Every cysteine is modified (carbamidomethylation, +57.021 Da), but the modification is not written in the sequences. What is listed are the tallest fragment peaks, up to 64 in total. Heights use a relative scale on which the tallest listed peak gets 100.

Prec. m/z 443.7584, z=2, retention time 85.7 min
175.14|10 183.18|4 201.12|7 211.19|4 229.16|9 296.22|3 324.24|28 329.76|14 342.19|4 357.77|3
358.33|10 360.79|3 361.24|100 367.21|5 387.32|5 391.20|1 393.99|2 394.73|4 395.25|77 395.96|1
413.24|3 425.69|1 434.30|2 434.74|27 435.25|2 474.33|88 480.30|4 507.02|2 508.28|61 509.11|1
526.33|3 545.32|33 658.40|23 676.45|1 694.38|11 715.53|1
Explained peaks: 175.14 [y1 +R], 361.24 [y2 +W], 474.33 [y3 +L], 545.32 [y4 +A], 658.40 [y5 +L], 329.76 [y5++], 229.16 [b2 +EV], 342.19 [b3 +L], 413.24 [b4 +A], 526.33 [b5 +L], 211.19 [b2-H2O], 324.24 [b3-H2O], 395.25 [b4-H2O], 508.28 [b5-H2O], 694.38 [b6-H2O], 201.12 [a2], 434.74 [parent-H2O++], 509.11 [b5-H2O isotope]
Sequence: EVLALWR
Match confidence: 99%
Modifications: none
Formula: C42H67N11O10
Calculated monoisotopic mass: 885.5072 Da
Precursor error: -5.6 ppm
Share of listed intensity explained: 90%
Measured neutral mass: 885.502 Da
Stretches of unproven order: E1-V2

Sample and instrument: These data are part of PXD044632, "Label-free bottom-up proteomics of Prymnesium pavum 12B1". The sample is from Prymnesium parvum. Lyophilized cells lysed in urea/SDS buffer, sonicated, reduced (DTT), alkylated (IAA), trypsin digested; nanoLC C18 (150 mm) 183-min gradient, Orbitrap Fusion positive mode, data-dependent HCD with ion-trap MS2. Recorded for this sample: strain: 12B1; material: lyophilized cell pellet; extract: tryptic peptides (urea/SDS lysate). Proteolysis: trypsin. The fragmentation method was CID, and the measurements were made on Orbitrap Fusion. Fragments were measured at unit resolution, so match them within 0.5 m/z.